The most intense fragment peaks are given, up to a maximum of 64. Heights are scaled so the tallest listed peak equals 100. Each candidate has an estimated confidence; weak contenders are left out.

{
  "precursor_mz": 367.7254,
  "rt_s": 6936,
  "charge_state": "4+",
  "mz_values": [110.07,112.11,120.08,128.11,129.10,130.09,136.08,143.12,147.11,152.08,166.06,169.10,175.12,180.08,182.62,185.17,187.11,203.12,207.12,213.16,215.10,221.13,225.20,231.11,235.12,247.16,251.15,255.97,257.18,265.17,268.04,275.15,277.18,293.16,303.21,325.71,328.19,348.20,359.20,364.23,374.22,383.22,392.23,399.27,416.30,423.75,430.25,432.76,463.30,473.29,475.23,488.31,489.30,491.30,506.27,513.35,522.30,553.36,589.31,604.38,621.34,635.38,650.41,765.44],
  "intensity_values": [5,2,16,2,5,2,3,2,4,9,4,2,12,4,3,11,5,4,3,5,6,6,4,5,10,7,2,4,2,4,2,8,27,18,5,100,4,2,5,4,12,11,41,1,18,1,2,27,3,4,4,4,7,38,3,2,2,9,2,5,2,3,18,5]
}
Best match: [+42.0106]-HLVVIVDPHIKR
Match confidence: 0.85
Next best: none
Chemical formula: C68H114N20O16
Theoretical neutral mass: 1466.8722 Da
Bonds covered: 11 of 11
Source protein: Glucosidase II subunit alpha (GCS2alpha, Q7KMM4)
Observed mass: 1466.872 Da
Fragment assignments: {"imm(H)": 110.07, "a_1": 152.08, "y_1": 175.12, "b_1": 180.08, "LV-CO internal": 185.17, "VD-CO internal": 187.11, "PH-CO internal": 207.12, "LV internal": 213.16, "VD internal": 215.10, "PH internal": 235.12, "HI internal": 251.15, "a_2": 265.17, "b_2-H2O": 275.15, "y_4++": 277.18, "b_2": 293.16, "y_2": 303.21, "y_5++": 325.71, "IVD internal": 328.19, "PHI internal": 348.20, "a_3": 364.23, "b_3-H2O": 374.22, "y_6++": 383.22, "b_3": 392.23, "y_3-NH3": 399.27, "y_3": 416.30, "y_7-H2O++": 423.75, "y_7++": 432.76, "a_4": 463.30, "b_4-H2O": 473.29, "y_8++": 489.30, "b_4": 491.30, "y_4": 553.36, "b_5": 604.38, "y_5": 650.41, "y_6": 765.44}

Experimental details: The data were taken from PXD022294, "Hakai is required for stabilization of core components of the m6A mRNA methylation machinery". organism=Drosophila melanogaster. S2R+ cells depleted by dsRNA over 6 days, MG132 for 6 h before RIPA lysis; SILAC heavy/light lysates mixed 1:1, in-gel trypsin digestion, C18 StageTips; LC-MS/MS on Q Exactive Plus, MaxQuant quantification. Sample conditions: strain: S2R+; material: cells; genotype: control knockdown (lacZ dsRNA). The enzyme used for digestion was trypsin. Spectra were recorded on Q Exactive Plus using HCD fragmentation.